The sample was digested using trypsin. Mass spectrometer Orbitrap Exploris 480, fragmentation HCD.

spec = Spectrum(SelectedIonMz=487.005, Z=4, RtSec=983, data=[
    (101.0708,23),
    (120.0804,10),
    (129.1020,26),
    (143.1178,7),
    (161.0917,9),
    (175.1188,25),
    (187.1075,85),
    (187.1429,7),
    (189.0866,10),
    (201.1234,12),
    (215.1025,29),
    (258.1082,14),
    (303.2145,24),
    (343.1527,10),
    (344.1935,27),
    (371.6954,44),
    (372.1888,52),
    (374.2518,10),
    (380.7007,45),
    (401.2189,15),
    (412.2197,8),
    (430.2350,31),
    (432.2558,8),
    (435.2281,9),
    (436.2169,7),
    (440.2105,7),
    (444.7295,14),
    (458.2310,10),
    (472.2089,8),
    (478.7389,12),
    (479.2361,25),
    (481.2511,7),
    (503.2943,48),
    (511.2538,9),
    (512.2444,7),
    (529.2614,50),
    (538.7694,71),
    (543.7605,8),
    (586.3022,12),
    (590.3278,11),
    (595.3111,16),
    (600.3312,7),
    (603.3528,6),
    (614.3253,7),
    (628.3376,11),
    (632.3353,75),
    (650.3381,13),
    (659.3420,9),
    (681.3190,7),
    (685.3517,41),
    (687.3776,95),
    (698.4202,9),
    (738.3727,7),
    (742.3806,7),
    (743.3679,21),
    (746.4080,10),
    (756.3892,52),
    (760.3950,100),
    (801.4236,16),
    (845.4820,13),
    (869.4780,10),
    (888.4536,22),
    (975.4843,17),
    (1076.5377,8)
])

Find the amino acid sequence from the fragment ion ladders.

With a charge of 4+, the precursor at m/z 487.005 amounts to 1943.991 Da as a neutral molecule.

Beginning at water plus a proton (19.018), read the y ions from the C-terminus:
y1 175.1188: +156.1010 = R
y2 303.2145: +128.0957 = K
y3 374.2518: +71.0373 = A
y4 503.2943: +129.0425 = E
y5 590.3278: +87.0335 = S
y6 687.3776: +97.0498 = P
y7 801.4236: +114.0460 = N
y8 888.4536: +87.0300 = S
y9 975.4843: +87.0307 = S
y10 1076.5377: +101.0534 = T
Subtract the last y ion from the whole peptide (MH+): 868.46 = a gap (residues unknown)

b ions, from the N-terminus, starting at a proton (1.007):
b? 458.2310: +457.2237 = a gap (residues unknown)
b? 529.2614: +71.0304 = A
b? 628.3376: +99.0762 = V
b? 685.3517: +57.0141 = G
b? 756.3892: +71.0375 = A
b? 869.4780: +113.0888 = L/I

The steps fix <gap 457.2237>AVGALTSSNPSEAKR, where a mass stands for residues that they leave open. Each L may be isoleucine.

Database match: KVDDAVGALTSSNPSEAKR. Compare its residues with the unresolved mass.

The gap of 457.2237 is KVDD, calculated 457.217.
The whole peptide comes to 1943.991 Da, against 1943.991 measured.

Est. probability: 99%
Ions assigned: 161.0917 = internal TS-CO; 175.1188 = y_1; 187.1075 = internal VD-CO; 189.0866 = internal TS; 215.1025 = internal VD; 303.2145 = y_2; 344.1935 = y_6(2+); 374.2518 = y_3; 401.2189 = y_7(2+); 436.2169 = y_8-NH3(2+); 440.2105 = b_4-H2O; 444.7295 = y_8(2+); 458.2310 = b_4; 479.2361 = y_9-H2O(2+); 503.2943 = y_4; 511.2538 = b_5-H2O; 529.2614 = b_5; 538.7694 = y_10(2+); 586.3022 = y_11-H2O(2+); 590.3278 = y_5; 595.3111 = y_11(2+); 600.3312 = a_6; 628.3376 = b_6; 650.3381 = y_13-H2O(2+); 659.3420 = y_13(2+); 685.3517 = b_7; 687.3776 = y_6; 738.3727 = b_8-H2O; 756.3892 = b_8; 801.4236 = y_7; 869.4780 = b_9; 888.4536 = y_8; 975.4843 = y_9; 1076.5377 = y_10